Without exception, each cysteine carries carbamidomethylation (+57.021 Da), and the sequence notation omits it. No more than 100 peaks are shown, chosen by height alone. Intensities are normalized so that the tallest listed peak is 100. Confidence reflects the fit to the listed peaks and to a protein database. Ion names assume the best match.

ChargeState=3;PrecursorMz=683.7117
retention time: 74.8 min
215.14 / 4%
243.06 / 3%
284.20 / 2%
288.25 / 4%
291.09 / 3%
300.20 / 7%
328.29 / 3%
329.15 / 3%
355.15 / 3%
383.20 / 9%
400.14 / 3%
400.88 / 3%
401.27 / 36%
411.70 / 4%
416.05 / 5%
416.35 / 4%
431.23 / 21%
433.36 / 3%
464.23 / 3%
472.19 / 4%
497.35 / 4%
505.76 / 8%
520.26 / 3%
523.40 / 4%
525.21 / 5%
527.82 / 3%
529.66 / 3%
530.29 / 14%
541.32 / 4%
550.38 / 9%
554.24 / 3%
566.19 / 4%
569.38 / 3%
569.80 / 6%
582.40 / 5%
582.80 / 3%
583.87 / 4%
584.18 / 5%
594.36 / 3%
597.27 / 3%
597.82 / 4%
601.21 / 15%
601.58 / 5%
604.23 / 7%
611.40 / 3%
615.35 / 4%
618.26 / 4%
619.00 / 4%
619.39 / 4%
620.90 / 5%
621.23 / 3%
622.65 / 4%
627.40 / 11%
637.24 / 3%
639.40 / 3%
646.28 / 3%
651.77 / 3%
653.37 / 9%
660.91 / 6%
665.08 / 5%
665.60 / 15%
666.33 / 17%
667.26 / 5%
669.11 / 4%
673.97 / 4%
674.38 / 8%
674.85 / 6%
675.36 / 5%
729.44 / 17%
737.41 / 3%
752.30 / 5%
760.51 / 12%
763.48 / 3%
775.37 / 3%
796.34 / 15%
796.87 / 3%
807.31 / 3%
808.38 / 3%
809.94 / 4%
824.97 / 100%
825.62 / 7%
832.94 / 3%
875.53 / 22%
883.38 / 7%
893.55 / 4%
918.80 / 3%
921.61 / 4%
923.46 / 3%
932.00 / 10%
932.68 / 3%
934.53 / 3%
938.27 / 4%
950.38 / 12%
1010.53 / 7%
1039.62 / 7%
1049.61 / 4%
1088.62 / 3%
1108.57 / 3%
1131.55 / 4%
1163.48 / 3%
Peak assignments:
mz,ion
541.32,y5
1010.53,y10
824.97,y16++
550.38,y16+++
875.53,y17++ +T
932.00,y18++ +L
300.20,b3 +GEL
401.27,b4 +T
1039.62,b10
383.20,b4-H2O
Matches:
  GELTPVTNVKPGDTVIVGPR: very strong
Modifications: none; Calculated mass: 2048.1266 Da; Precursor mass error: -6.5 ppm; Backbone bonds with an ion: 5 of 19; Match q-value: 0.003; Organism: Prymnesium parvum; Neutral mass: 2048.113 Da

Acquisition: The sample is from Prymnesium parvum. Experimental condition: strain: 12B1; material: lyophilized cell pellet; extract: tryptic peptides (urea/SDS lysate). Cleavage enzyme: trypsin. Peptides were fragmented with CID and the spectra were recorded on Orbitrap Fusion. Fragment tolerance: 0.5 m/z.